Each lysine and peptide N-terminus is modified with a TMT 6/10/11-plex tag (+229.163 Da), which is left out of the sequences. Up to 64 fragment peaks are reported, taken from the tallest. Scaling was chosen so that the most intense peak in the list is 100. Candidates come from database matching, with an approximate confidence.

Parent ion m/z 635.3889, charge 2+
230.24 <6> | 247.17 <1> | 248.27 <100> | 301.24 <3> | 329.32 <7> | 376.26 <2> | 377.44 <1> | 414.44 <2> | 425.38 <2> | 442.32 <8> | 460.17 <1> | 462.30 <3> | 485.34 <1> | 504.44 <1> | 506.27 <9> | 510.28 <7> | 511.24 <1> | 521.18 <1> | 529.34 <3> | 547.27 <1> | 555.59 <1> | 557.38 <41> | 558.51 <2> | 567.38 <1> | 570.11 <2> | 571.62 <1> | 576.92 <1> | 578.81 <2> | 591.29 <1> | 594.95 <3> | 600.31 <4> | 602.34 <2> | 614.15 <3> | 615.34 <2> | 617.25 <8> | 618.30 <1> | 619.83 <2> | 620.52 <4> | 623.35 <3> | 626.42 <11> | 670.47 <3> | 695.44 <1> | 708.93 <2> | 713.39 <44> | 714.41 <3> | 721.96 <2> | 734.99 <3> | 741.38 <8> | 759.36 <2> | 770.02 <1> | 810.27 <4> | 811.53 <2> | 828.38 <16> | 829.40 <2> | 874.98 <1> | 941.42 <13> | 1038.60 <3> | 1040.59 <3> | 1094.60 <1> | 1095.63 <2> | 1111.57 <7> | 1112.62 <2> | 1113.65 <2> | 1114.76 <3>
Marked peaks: 600.31: y6, 713.39: y7, 941.42: y9, 329.32: b1, 557.38: b3, 670.47: b4, 741.38: b5, 1038.60: b8, 1095.63: b9, 301.24: a1, 442.32: b2 or y4, 828.38: y8 or b6, 626.42: parent-H2O²⁺, 558.51: b3 13C, 714.41: y7 13C
Putative peptide: VLDLASPIGR [99%]
Mods: only the fixed ones | Theoretical neutral mass: 1268.7655 Da | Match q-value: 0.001 | Order not fixed by the main ion series: L2-D3, S6-I8

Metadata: The proteins had been digested by trypsin. Measured on Orbitrap Fusion Lumos (CID). Fragments were measured at unit resolution, so match them within 0.5 m/z.